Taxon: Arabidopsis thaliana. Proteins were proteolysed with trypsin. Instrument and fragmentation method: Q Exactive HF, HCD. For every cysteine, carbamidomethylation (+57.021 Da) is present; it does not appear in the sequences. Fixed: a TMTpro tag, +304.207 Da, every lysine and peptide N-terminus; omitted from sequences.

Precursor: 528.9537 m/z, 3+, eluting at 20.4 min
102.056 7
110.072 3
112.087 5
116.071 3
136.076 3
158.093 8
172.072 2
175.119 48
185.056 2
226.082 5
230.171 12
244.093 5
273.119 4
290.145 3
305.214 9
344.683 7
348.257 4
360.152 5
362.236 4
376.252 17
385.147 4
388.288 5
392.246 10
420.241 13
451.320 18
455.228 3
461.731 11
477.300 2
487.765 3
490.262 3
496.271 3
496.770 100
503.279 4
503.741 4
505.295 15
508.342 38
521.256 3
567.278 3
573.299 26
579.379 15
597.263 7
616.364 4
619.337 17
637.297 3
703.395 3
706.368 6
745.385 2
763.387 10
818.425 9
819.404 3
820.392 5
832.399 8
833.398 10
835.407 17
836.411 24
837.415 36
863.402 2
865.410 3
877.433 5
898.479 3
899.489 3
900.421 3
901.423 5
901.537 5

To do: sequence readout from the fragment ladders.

In neutral form, the 3+ precursor at m/z 528.9537 has a mass of 1583.839 Da.

Beginning at water plus a proton (19.018), read the y ions from the C-terminus:
y1 451.320: +432.302 = K(+304.21)
y2 508.342: +57.022 = G
y3 579.379: +71.037 = A
From: last y ion; to: whole peptide (MH+); difference: 1005.47 = an open gap

b series (read from the N-terminus; start 1.007, a proton):
b1 376.252: +375.245 = A with the terminal +304.21
b2 505.295: +129.043 = E
b3 619.337: +114.042 = N
b4 706.368: +87.031 = S
b5 763.387: +57.019 = G
b6 877.433: +114.046 = N

Given the precursor mass, the b ion at 877.433 and the y ion at 579.379 break bonds that are 129.04 apart: E

With a calculated mass of 1583.840 Da, AENSGNEAGK is the matched peptide.

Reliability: 0.99
Identified fragments:
451.320 y1
508.342 y2
579.379 y3
376.252 b1
505.295 b2
619.337 b3
706.368 b4
763.387 b5
877.433 b6
745.385 b5-18
348.257 a1
477.300 a2
102.056 imm E
305.214 tag ion